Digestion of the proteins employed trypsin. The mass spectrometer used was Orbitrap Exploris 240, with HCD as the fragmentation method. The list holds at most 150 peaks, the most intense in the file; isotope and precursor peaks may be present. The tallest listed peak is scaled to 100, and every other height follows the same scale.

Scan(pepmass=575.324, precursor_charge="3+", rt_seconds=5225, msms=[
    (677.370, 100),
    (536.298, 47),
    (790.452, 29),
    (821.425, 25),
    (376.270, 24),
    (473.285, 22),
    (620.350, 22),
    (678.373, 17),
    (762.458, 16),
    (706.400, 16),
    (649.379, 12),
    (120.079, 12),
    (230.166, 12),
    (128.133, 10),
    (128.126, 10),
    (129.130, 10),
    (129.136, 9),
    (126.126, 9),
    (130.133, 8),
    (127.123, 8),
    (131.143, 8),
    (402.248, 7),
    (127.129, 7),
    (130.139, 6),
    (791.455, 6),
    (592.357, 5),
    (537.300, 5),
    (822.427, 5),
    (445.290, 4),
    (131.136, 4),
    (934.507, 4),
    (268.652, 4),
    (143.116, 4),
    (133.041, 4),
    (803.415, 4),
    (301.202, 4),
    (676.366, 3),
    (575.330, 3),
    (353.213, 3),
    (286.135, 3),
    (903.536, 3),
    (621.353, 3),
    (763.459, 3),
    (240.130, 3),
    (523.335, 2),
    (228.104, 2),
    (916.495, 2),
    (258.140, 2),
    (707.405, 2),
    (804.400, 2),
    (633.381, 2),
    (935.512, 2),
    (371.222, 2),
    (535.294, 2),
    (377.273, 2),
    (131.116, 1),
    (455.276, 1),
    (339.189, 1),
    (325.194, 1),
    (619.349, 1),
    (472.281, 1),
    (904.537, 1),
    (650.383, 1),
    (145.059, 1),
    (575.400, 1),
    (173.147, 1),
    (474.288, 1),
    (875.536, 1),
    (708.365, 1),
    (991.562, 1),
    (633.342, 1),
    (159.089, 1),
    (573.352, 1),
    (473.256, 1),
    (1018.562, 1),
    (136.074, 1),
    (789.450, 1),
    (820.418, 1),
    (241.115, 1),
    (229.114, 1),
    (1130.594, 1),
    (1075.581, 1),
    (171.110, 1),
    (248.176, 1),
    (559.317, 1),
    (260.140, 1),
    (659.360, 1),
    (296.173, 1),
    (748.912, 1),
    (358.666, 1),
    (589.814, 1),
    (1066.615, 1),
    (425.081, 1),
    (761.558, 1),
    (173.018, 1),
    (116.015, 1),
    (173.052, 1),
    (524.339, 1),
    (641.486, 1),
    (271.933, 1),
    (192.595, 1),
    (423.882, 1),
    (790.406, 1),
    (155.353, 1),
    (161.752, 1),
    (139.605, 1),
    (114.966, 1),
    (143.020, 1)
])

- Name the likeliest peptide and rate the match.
  [TMT6plex]-ATAFGILN[Deamidated]GLC[Carbamidomethyl]K[TMT6plex] (firm, 99%)

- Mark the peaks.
  376.270	y(1)
536.298	y(2)
268.652	y(2)^2+
649.379	y(3)
325.194	y(3)^2+
706.400	y(4)
821.425	y(5)
934.507	y(6)
301.202	b(1)
402.248	b(2)
473.285	b(3)
620.350	b(4)
677.370	b(5)
790.452	b(6)
903.536	b(7)
1018.562	b(8)
1075.581	b(9)
260.140	y(2)-17^2+
804.400	y(5)-17
455.276	b(3)-18
659.360	b(5)-18
445.290	a(3)
592.357	a(4)
762.458	a(6)
875.536	a(7)
143.116	int(GI-28)
145.059	int(N[Deamidated]G-28)
171.110	int(GI)
173.052	int(N[Deamidated]G)
229.114	int(LN[Deamidated])
286.135	int(LN[Deamidated]G)
120.079	imm F
133.041	imm C(cam)
230.166	whole tag
126.126	reporter
127.123	reporter
127.129	reporter
128.126	reporter
128.133	reporter
129.130	reporter
129.136	reporter
130.133	reporter
130.139	reporter
131.136	reporter
131.143	reporter
377.273	y(1) isotope
474.288	b(3) isotope
537.300	y(2) isotope
621.353	b(4) isotope
650.383	y(3) isotope
678.373	b(5) isotope
707.405	y(4) isotope
763.459	a(6) isotope
791.455	b(6) isotope
822.427	y(5) isotope
904.537	b(7) isotope
935.512	y(6) isotope

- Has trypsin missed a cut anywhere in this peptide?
  None.

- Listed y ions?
  y1, y2, y3, y4, y5 and y6.